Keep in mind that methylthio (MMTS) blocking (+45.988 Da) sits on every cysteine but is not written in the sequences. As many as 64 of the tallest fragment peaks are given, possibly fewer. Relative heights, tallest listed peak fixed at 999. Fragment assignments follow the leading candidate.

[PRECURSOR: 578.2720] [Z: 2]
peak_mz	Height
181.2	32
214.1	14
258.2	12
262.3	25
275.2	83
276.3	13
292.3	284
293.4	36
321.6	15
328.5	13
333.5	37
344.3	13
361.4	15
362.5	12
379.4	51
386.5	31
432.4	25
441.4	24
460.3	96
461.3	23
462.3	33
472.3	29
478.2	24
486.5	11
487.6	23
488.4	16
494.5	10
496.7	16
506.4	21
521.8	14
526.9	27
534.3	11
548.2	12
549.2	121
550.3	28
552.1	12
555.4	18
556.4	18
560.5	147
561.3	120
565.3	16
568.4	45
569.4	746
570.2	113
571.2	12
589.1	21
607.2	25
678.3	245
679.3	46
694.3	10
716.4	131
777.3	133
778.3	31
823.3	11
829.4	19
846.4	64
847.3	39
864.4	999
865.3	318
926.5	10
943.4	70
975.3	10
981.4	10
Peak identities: 262.3 (y2), 462.3 (y4), 549.2 (y5), 678.3 (y6), 777.3 (y7), 864.4 (y8), 292.3 (b2), 478.2 (b4), 607.2 (b5), 846.4 (y8-18), 460.3 (b4-18), 275.2 (b2-17 or y5(2+)), 569.4 (parent-18(2+)), 550.3 (y5 iso1), 679.3 (y6 iso1), 778.3 (y7 iso1), 865.3 (y8 iso1)
Candidate: YQSVESEASR
Certainty: 0.90
Mass error: +7.8 ppm
Share of listed intensity explained: 70%
Bond coverage: 6 of 9
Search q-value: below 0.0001
Neutral mass: 1154.529 Da

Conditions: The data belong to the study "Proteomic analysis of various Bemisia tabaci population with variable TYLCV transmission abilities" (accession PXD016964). The sample was taken from Bemisia tabaci. Recorded for this sample: material: whole adult insects; medium: cotton seedlings. Protease used: trypsin. Instrument of acquisition: LTQ Orbitrap Velos. Fragment m/z values are accurate only to about 0.5.